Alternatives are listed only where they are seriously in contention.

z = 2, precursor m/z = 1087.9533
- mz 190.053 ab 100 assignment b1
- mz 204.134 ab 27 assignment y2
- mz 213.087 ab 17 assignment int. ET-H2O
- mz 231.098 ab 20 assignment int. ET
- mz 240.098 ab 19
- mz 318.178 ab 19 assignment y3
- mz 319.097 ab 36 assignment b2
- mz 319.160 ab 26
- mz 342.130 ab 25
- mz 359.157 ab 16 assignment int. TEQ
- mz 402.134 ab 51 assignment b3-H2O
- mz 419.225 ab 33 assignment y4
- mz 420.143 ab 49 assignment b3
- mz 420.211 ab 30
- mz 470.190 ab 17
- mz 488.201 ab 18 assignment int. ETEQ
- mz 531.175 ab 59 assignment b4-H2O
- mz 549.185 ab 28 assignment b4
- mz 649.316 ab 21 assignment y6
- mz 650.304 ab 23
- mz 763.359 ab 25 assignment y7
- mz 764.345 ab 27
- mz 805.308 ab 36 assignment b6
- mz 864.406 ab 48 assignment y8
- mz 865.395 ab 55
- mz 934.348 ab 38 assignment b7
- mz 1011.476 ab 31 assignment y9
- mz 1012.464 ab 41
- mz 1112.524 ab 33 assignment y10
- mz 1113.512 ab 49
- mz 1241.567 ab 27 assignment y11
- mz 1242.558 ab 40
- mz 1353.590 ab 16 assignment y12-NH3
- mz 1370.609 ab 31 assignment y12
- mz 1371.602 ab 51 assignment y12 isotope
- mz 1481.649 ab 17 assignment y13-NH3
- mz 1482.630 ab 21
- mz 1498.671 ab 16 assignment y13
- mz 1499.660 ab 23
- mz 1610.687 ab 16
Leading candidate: [+42.0106]-M[+15.9949]ETEQQEETFTNTETNGK, 0.99
PTMs: acetylation on the N-terminus and oxidation on M1; Formula: C87H135N23O40S; Precursor mass error: -1.7 ppm; Observed mass: 2173.892 Da; Order taken from the database: T13-E14, G17-K18

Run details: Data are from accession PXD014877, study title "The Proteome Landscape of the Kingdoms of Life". Experimental condition: organism: Gallus gallus; fraction: high-pH fraction 7. Proteins were proteolysed with trypsin. MS/MS on Q Exactive, fragmentation by HCD.